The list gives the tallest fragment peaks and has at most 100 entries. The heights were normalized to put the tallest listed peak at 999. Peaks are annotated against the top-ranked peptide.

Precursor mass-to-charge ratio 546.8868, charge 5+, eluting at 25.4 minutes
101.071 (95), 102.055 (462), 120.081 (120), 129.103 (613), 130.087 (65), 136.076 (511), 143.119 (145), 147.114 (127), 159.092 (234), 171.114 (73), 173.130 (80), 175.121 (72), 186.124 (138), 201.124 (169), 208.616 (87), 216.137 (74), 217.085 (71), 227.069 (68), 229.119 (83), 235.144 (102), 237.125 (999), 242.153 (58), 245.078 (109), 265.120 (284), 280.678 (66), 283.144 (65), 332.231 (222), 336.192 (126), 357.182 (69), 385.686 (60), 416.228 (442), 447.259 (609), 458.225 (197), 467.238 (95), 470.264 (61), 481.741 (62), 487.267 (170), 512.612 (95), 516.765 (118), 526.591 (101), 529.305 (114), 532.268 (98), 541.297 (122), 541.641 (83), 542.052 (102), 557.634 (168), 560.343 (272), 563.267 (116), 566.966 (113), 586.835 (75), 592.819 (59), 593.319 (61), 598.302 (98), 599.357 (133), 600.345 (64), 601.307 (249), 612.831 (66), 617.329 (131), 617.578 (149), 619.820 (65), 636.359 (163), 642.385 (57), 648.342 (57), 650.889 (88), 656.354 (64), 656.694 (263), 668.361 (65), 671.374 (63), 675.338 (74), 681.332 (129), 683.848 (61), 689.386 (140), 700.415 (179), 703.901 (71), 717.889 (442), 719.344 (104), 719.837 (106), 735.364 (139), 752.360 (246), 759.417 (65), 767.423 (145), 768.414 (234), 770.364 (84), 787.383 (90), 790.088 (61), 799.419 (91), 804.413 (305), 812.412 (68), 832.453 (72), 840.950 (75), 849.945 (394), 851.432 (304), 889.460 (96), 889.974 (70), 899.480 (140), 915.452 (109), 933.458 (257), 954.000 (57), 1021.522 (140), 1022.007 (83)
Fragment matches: a2 = 237.125 | y1-H2O = 129.103 | y4 = 447.259 | immonium Y = 136.076 | immonium E = 102.055 | b14++ = 849.945 | y7 = 804.413 | b2 = 265.120 | y5 = 560.343 | y8 = 933.458 | b13++ = 768.414 | y3 = 332.231 | y8-H2O++ = 458.225 | internal VE-CO = 201.124 | y6 = 689.386 | b17++ = 1021.522 | b15++ = 899.480 | internal GK = 186.124 | y1 = 147.114 | a3 = 336.192 | immonium F = 120.081 | y9++ = 516.765 | b14+++ = 566.966 | internal ED = 245.078 | y8-H2O = 915.452 | y10++ = 598.302 | b13+++ = 512.612 | y8++ = 467.238 | y7-NH3 = 787.383 | internal VE = 229.119 | internal ED-CO = 217.085 | internal ED-H2O = 227.069 | y5++ = 280.678 | y1-NH3 = 130.087 | y6-H2O = 671.374
Rank 1: TYVGKKPEKLEFDYVEDEIDGKK [0.90]
PTMs: none
Calculated mass: 2729.3800 Da
Precursor error: +6.5 ppm
Protein: Archaeal glutamate synthase [NADPH] (gltB, Q6M137)
Organism: Methanococcus maripaludis

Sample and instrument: Species listed for the study: Nitratidesulfovibrio vulgaris str. Hildenborough and Methanococcus maripaludis S2. Sample conditions: material: whole cells; medium: CCMA medium, anaerobic, 37 °C; time: stationary phase. Cleavage enzyme: trypsin. Tandem mass spectra were obtained on Orbitrap Exploris 480 by means of HCD fragmentation.